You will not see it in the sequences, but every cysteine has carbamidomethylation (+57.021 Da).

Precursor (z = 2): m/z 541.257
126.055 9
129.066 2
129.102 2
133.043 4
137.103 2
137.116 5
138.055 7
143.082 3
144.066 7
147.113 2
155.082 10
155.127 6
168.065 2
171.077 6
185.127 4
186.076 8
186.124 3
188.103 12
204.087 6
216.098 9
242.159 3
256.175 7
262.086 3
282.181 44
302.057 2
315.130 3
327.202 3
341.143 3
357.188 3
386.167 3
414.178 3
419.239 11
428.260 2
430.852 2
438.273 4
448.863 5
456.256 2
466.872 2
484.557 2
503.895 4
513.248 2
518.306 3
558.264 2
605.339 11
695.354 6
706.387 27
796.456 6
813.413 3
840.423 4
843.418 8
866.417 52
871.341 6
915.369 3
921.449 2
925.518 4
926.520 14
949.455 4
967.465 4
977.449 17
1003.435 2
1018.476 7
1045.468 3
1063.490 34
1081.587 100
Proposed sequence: NTCTSVYTK[Label:13C(6)15N(2)]
Probability correct: 99%
Modifications: a heavy SILAC label on K9
Chemical formula: C38[13C]6H72N10[15N]2O17S
Monoisotopic mass: 1080.5001 Da
Intensity explained: 28%
Protein: DNA-dependent protein kinase catalytic subunit (PRKDC, P78527)
Residues: 109-117
Protein's organism: Homo sapiens
Residues the ladder does not order: none
Ions assigned: 155.127 y1 +K[Label:13C(6)15N(2)]; 256.175 y2 +T; 419.239 y3 +Y; 518.306 y4 +V; 605.339 y5 +S; 706.387 y6 +T; 866.417 y7 +C; 967.465 y8 +T; 216.098 b2 +NT; 137.116 y1-H2O; 949.455 y8-H2O; 188.103 a2; 133.043 imm C(cam)

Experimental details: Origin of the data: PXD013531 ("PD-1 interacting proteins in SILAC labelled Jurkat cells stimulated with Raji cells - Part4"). The sample under study is from Homo sapiens. The sample: strain: Jurkat T cells with heavy-labelled Raji B cells; material: PD-1-OST affinity-purified complexes from cell lysate; extract: Strep-Tactin affinity purification. Protein cleavage by trypsin. Instrument for these spectra: Orbitrap Fusion Lumos. Where isotope peaks gave a fragment's charge, it was converted to its singly charged m/z.